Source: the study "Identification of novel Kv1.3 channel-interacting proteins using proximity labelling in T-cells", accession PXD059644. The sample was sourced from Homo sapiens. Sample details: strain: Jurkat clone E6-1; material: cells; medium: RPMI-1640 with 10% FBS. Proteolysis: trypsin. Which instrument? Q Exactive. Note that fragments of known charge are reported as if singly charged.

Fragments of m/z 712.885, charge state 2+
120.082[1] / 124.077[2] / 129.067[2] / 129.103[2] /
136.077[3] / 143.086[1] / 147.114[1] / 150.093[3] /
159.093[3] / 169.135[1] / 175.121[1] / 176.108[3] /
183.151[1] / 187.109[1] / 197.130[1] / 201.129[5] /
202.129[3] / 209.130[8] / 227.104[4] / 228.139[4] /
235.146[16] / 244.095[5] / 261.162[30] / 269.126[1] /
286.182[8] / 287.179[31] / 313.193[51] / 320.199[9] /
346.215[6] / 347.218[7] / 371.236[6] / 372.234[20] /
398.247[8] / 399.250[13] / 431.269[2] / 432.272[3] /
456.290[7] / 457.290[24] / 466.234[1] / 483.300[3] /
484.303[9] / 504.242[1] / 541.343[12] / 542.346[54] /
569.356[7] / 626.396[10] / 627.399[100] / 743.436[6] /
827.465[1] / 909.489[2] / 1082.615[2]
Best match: GADVPEIPGDLTLK [fairly confident]
Modified residues: none
Calculated mass: 1423.7559 Da
Protein: Rho GTPase-activating protein 32 (ARHGAP32, A7KAX9)
Location: 78-91
Neutral mass: 1423.755 Da
Residues the ladder does not order: G1-A2, P5-I7, P8-L13
Explained peaks:
120.082[1] [?] / 124.077[2] [?] / 129.067[2] [b2] / 129.103[2] [y1-H2O] /
136.077[3] [?] / 143.086[1] [?] / 147.114[1] [y1] / 150.093[3] [?] /
159.093[3] [?] / 169.135[1] [?] / 175.121[1] [?] / 176.108[3] [?] /
183.151[1] [?] / 187.109[1] [?] / 197.130[1] [?] / 201.129[5] [?] /
202.129[3] [?] / 209.130[8] [?] / 227.104[4] [?] / 228.139[4] [?] /
235.146[16] [?] / 244.095[5] [b3] / 261.162[30] [?] / 269.126[1] [?] /
286.182[8] [?] / 287.179[31] [?] / 313.193[51] [?] / 320.199[9] [?] /
346.215[6] [?] / 347.218[7] [?] / 371.236[6] [?] / 372.234[20] [?] /
398.247[8] [?] / 399.250[13] [?] / 431.269[2] [?] / 432.272[3] [?] /
456.290[7] [?] / 457.290[24] [?] / 466.234[1] [?] / 483.300[3] [?] /
484.303[9] [?] / 504.242[1] [?] / 541.343[12] [?] / 542.346[54] [?] /
569.356[7] [?] / 626.396[10] [?] / 627.399[100] [?] / 743.436[6] [y7] /
827.465[1] [?] / 909.489[2] [?] / 1082.615[2] [y10]